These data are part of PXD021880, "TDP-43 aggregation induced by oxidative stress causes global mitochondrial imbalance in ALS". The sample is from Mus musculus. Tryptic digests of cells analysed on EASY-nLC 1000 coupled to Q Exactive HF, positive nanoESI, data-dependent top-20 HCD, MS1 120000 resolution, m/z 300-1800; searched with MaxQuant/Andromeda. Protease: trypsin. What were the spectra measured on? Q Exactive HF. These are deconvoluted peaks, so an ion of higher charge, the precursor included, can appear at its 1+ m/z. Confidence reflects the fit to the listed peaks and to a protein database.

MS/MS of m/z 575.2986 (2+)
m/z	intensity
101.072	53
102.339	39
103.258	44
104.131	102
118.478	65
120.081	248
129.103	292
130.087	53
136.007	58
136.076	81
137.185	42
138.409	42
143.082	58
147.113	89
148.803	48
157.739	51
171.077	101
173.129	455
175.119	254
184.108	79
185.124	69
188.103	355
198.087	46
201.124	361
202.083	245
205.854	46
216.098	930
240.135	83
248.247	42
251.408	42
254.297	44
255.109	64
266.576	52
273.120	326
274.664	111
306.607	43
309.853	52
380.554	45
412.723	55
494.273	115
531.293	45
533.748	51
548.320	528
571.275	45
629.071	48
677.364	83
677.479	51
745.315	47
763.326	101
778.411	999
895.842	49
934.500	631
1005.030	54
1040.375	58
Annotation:
  778.411 y_6
  216.098 b_2
  934.500 y_8
  548.320 y_4
  173.129 int(VT-CO)
  201.124 int(VT)
  188.103 a_2
  273.120 b_3
  175.119 y_1
  677.364 y_5
  136.076 immonium Y
  255.109 b_3-H2O
  198.087 b_2-H2O
  531.293 y_4-NH3
Potential peptides:
- NTGVTEPLYR (99%)
Calculated mass: 1148.5826 Da; Protein match: Meiosis regulator and mRNA stability factor 1 (Marf1, Q8BJ34); Organism: Mus musculus; Stretches of unproven order: N1-T2, P7-Y9